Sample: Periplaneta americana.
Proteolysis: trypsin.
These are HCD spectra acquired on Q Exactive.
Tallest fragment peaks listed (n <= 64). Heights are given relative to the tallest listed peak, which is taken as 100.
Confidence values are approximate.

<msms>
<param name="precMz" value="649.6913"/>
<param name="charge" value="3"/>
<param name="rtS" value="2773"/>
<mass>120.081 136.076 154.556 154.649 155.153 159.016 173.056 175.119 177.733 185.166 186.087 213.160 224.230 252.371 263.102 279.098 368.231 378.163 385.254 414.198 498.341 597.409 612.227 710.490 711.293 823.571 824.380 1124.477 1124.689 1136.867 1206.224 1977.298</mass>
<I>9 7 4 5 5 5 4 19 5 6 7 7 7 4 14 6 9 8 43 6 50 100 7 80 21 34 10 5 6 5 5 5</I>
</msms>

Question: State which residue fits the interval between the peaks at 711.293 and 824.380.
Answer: The two peaks differ by 113.087; this matches leucine or isoleucine (L/I), residue mass 113.084.

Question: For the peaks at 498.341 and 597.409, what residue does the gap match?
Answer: The spacing of 99.068 matches valine (V), whose residue mass is 99.068.

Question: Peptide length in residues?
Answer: A total of 17 residues.

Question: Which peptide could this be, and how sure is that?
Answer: FDADYVIDGQILVLPIR
Estimated probability: 0.99

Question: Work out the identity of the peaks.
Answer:
m/z 175.119: y(1)
m/z 385.254: y(3)
m/z 498.341: y(4)
m/z 597.409: y(5)
m/z 710.490: y(6)
m/z 823.571: y(7)
m/z 263.102: b(2)
m/z 612.227: b(5)
m/z 711.293: b(6)
m/z 824.380: b(7)
m/z 1124.477: b(10)
m/z 368.231: y(3)-NH3
m/z 173.056: int. DG
m/z 185.166: int. VI-CO
m/z 186.087: int. GQ
m/z 213.160: int. VI
m/z 279.098: int. DY
m/z 378.163: int. DYV
m/z 414.198: int. IDGQ
m/z 120.081: imm F
m/z 136.076: imm Y

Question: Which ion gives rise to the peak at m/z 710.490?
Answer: mz=710.490; ion=y(6); description=the last 6 residues (LVLPIR), charge 1+

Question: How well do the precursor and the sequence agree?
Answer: m/z calculated: 649.6910. Resulting error: +0.4 ppm.

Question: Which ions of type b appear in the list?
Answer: b2, b5, b6, b7 and b10.